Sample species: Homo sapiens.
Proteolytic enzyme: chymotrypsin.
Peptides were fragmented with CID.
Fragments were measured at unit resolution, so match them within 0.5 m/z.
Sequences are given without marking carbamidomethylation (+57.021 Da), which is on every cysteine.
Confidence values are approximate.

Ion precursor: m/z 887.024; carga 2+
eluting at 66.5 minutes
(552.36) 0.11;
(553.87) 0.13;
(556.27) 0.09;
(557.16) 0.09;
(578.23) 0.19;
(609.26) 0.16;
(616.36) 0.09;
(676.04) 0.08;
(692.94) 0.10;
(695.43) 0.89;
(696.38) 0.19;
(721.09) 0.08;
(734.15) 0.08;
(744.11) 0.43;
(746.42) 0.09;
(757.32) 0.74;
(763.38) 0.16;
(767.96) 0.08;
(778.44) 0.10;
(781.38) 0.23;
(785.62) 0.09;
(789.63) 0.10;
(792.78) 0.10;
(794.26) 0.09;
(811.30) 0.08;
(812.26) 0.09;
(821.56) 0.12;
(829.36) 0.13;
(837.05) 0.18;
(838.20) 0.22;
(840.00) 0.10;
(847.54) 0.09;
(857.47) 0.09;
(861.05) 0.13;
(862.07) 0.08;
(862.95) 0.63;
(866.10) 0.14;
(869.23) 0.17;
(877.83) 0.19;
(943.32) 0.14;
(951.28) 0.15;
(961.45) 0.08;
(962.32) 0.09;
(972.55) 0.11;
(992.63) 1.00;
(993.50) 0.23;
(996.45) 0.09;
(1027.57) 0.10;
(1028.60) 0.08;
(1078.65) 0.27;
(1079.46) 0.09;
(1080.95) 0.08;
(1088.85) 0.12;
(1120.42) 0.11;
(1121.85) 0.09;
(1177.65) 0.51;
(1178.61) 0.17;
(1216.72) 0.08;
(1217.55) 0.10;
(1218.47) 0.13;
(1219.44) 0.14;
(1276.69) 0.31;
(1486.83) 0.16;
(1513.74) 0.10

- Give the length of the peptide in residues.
  18 residues.

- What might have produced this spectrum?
  1. GKTPIVGQPSIPGGPVRL: 0.99

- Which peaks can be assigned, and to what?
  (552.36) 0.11 [?];
(553.87) 0.13 [?];
(556.27) 0.09 [?];
(557.16) 0.09 [?];
(578.23) 0.19 [?];
(609.26) 0.16 [?];
(616.36) 0.09 [?];
(676.04) 0.08 [?];
(692.94) 0.10 [?];
(695.43) 0.89 [y7];
(696.38) 0.19 [y7 iso1];
(721.09) 0.08 [?];
(734.15) 0.08 [?];
(744.11) 0.43 [y15++];
(746.42) 0.09 [?];
(757.32) 0.74 [?];
(763.38) 0.16 [b8-H2O];
(767.96) 0.08 [?];
(778.44) 0.10 [?];
(781.38) 0.23 [b8];
(785.62) 0.09 [?];
(789.63) 0.10 [?];
(792.78) 0.10 [?];
(794.26) 0.09 [?];
(811.30) 0.08 [?];
(812.26) 0.09 [?];
(821.56) 0.12 [?];
(829.36) 0.13 [?];
(837.05) 0.18 [?];
(838.20) 0.22 [?];
(840.00) 0.10 [?];
(847.54) 0.09 [?];
(857.47) 0.09 [?];
(861.05) 0.13 [?];
(862.07) 0.08 [?];
(862.95) 0.63 [?];
(866.10) 0.14 [?];
(869.23) 0.17 [?];
(877.83) 0.19 [?];
(943.32) 0.14 [?];
(951.28) 0.15 [?];
(961.45) 0.08 [?];
(962.32) 0.09 [?];
(972.55) 0.11 [?];
(992.63) 1.00 [y10];
(993.50) 0.23 [y10 iso1];
(996.45) 0.09 [?];
(1027.57) 0.10 [?];
(1028.60) 0.08 [?];
(1078.65) 0.27 [b11];
(1079.46) 0.09 [b11 iso1];
(1080.95) 0.08 [?];
(1088.85) 0.12 [?];
(1120.42) 0.11 [?];
(1121.85) 0.09 [?];
(1177.65) 0.51 [y12];
(1178.61) 0.17 [y12 iso1];
(1216.72) 0.08 [?];
(1217.55) 0.10 [?];
(1218.47) 0.13 [?];
(1219.44) 0.14 [?];
(1276.69) 0.31 [y13];
(1486.83) 0.16 [y15];
(1513.74) 0.10 [?]

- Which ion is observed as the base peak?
  At m/z 992.63: y10, corresponding to the last 10 residues (PSIPGGPVRL), charge 1+.